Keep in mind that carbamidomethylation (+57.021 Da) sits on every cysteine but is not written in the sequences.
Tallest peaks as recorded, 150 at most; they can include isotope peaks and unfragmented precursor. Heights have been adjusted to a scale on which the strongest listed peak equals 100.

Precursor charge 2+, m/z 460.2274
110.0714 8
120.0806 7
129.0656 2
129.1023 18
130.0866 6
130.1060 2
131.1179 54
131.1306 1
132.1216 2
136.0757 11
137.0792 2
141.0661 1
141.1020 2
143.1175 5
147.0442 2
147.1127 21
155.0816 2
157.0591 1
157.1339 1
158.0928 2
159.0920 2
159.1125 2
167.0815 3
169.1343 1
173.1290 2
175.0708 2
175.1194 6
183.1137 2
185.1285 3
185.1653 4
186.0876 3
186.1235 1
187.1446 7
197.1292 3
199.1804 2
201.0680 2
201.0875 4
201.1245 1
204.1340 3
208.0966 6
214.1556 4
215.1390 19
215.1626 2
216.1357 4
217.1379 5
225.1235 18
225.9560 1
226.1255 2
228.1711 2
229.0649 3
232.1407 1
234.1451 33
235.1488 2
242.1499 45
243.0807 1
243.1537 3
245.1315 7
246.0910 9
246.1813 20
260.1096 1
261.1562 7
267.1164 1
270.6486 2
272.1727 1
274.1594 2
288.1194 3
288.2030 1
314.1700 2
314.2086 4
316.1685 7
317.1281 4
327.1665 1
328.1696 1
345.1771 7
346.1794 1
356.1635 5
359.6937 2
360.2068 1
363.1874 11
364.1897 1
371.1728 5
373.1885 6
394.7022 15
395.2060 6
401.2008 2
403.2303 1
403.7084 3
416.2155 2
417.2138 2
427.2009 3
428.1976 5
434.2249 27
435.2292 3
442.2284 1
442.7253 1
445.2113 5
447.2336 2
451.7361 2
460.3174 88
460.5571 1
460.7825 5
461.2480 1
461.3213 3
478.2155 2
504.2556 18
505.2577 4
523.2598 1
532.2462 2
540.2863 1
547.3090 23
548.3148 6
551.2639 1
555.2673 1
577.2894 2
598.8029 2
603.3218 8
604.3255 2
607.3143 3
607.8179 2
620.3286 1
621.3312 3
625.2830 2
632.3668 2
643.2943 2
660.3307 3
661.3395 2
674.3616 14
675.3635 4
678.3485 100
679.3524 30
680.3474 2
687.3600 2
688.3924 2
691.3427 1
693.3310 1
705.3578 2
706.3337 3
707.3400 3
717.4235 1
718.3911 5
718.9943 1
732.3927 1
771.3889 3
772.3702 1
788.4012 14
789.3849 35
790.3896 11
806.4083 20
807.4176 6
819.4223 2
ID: MNAVGWGGK
Match probability: 0.99
Mods: none
Calculated monoisotopic mass: 918.4382 Da
Precursor error: +2.3 ppm
Share of listed intensity explained: 16%
Cleavages seen: 8 of 8
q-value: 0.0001
Measured neutral mass: 918.440 Da
Residues whose order the peaks leave open: none
Annotation:
129.1023 y1-H2O
130.0866 y1-NH3
130.1060 y1-H2O isotope
147.1127 y1
159.0920 immonium W
186.1235 y2-H2O
204.1340 y2
229.0649 b2-NH3
246.0910 b2
261.1562 y3
317.1281 b3
394.7022 y8++
395.2060 y8++ isotope
447.2336 y4
504.2556 y5
505.2577 y5 isotope
603.3218 y6
604.3255 y6 isotope
674.3616 y7
675.3635 y7 isotope
771.3889 y8-NH3
788.4012 y8

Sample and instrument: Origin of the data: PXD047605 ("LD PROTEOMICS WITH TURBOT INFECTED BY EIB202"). Species: Scophthalmus maximus. The sample: material: liver lipid droplets; time: 48 hours post-injection; treatment: PBS injection (control). The digestion used trypsin. Precursors were fragmented using HCD; instrument: Q Exactive HF.